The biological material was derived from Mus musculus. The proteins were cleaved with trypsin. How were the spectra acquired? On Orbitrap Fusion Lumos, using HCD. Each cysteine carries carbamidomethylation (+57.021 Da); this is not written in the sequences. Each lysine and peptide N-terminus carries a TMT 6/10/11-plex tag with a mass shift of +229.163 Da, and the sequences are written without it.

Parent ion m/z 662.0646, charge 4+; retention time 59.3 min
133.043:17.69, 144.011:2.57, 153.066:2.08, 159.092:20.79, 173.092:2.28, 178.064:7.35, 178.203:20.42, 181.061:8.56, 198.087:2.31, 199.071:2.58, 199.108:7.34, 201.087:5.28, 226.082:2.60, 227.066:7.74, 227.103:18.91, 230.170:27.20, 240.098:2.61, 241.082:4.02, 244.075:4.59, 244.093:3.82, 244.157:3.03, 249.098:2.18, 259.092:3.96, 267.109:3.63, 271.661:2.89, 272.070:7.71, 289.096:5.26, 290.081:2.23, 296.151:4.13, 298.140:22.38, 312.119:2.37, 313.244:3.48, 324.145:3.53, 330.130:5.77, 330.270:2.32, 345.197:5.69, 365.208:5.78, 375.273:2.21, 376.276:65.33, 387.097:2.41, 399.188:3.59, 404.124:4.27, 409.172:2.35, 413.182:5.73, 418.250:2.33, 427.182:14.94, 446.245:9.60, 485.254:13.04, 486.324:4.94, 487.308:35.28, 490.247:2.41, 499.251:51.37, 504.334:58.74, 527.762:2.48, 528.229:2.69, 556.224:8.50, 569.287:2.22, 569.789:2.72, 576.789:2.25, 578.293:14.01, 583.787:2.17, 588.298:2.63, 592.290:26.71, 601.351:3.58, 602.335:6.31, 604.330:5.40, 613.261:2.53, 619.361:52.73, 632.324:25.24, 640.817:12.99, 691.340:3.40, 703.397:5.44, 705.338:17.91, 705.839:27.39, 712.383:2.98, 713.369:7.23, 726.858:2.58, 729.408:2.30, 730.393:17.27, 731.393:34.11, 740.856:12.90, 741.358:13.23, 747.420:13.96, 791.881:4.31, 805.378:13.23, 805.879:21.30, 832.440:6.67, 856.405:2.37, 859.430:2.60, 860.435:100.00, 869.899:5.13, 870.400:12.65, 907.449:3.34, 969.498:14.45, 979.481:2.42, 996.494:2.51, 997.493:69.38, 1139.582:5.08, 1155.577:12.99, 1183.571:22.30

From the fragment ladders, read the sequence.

The precursor is at m/z 662.0646, its charge is 4+, and its neutral mass is 2644.229 Da.

Here is the y series, read from the C-terminus and starting from water plus a proton (19.018):
y1 376.276: +357.258 = K(+229.16)
y2 504.334: +128.058 = Q
y3 619.361: +115.027 = D
y4 747.420: +128.059 = Q
y5 907.449: +160.029 = C(+57.02)
Difference between MH+ and the last y ion: 1737.79 = a gap, not read here

In the b series, reading runs from the N-terminus and begins at a proton (1.007):
b1 345.197: +344.190 = D with the terminal +229.16
b2 446.245: +101.048 = T
b3 632.324: +186.079 = W
b4 731.393: +99.069 = V
b5 860.435: +129.042 = E
b6 997.493: +137.058 = H
b7 1183.571: +186.078 = W

The complement of y 907.449 lies 555.22 from b 1183.571: a gap, not read here

What the steps support is DTWVEHW[555.22]CQDQK; they leave the rest open.

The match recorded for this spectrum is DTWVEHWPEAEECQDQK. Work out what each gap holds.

555.22 = PEAEE (calculated 555.218)
The whole peptide comes to 2644.227 Da, against 2644.229 measured.

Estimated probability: 99%
Peak labels:
133.04  Imm-C(cam)
159.09  Imm-W
173.09  internal-EA-CO
199.11  internal-PE-CO
201.09  internal-EA
227.10  internal-PE
230.17  whole tag
241.08  internal-EE-H2O
244.09  internal-QD
244.16  y2-NH3++
249.10  internal-EH-H2O
259.09  internal-EE
267.11  internal-EH
272.07  internal-EC-H2O
289.10  internal-CQ
290.08  internal-EC
296.15  internal-HW-CO
298.14  internal-PEA
312.12  internal-EAE-H2O
324.15  internal-HW
330.13  internal-EAE
345.20  b1
365.21  y4-H2O++
376.28  y1
404.12  internal-CQD
413.18  internal-WPE
418.25  a2
427.18  internal-PEAE
446.25  b2
486.32  y2-H2O
487.31  y2-NH3
490.25  b6-H2O++
499.25  b6++
504.33  y2
556.22  internal-PEAEE
592.29  b7++
601.35  y3-H2O
602.34  y3-NH3
604.33  a3
619.36  y3
632.32  b3
640.82  b8++
703.40  a4
705.34  b9++
705.84  b9++ isotope
729.41  y4-H2O
730.39  y4-NH3
731.39  b4
740.86  b10++
741.36  b10++ isotope
747.42  y4
805.38  b11++
805.88  b11++ isotope
832.44  a5
860.44  b5
869.90  b12++
907.45  y5
969.50  a6
979.48  b6-H2O
997.49  b6
1155.58  a7
1183.57  b7